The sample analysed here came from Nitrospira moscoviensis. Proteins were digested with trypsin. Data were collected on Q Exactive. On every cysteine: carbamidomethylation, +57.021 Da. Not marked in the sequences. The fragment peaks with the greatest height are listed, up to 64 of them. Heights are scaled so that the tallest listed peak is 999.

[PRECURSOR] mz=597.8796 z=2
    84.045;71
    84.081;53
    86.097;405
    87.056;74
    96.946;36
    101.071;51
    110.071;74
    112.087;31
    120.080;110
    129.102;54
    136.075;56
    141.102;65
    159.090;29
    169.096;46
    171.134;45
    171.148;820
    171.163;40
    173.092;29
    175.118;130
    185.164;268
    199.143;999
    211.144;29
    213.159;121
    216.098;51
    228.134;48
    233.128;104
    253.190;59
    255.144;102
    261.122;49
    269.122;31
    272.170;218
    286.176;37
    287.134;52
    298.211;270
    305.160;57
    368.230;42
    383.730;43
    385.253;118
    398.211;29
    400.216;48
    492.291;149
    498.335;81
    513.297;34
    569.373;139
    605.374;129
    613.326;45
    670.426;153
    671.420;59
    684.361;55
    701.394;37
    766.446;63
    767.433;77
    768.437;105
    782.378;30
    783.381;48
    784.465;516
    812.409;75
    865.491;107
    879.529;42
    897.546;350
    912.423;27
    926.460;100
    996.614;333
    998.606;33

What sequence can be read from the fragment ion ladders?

Neutral mass 1193.745 Da (precursor m/z 597.8796, 2+).

y ladder from the C-terminus, baseline water + proton = 19.018:
y1 175.118: +156.100 = R
y2 272.170: +97.052 = P
y3 385.253: +113.083 = L/I
y4 498.335: +113.082 = L/I
y5 569.373: +71.038 = A
y6 670.426: +101.053 = T
y7 784.465: +114.039 = N
y8 897.546: +113.081 = L/I
y9 996.614: +99.068 = V
From the final y ion to the whole peptide (MH+): 198.14 = a gap consistent with V + V

b ladder, starting at 1.007 for a proton, read from the N-terminus:
b2 199.143: +198.136 = a gap consistent with V + V
b3 298.211: +99.068 = V

Sequence with mass gaps: (198.136 Da)VLNTALLPR. Read L as L or I.

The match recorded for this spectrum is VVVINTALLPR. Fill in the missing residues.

The gap of 198.136 is VV, calculated 198.137.
The peptide's calculated mass is 1193.750 Da.

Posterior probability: 0.99
Peak identities: 199.143 -> b2, 171.148 -> a2, 784.465 -> y7, 86.097 -> imm L/I, 897.546 -> y8, 996.614 -> y9, 298.211 -> b3, 185.164 -> int(VI-CO), 272.170 -> y2, 670.426 -> y6, 569.373 -> y5, 175.118 -> y1, 213.159 -> int(VI), 385.253 -> y3, 255.144 -> y2-NH3, 498.335 -> y4, 767.433 -> y7-NH3, 87.056 -> imm N, 766.446 -> y7-H2O, 287.134 -> int(NTA), 216.098 -> int(NT), 228.134 -> int(IN), 400.216 -> int(INTA), 383.730 -> y7-H2O++, 879.529 -> y8-H2O, 368.230 -> y3-NH3, 286.176 -> int(TAL), 112.087 -> imm R-NH3, 269.122 -> int(NTA-H2O), 173.092 -> int(TA), 211.144 -> int(LP)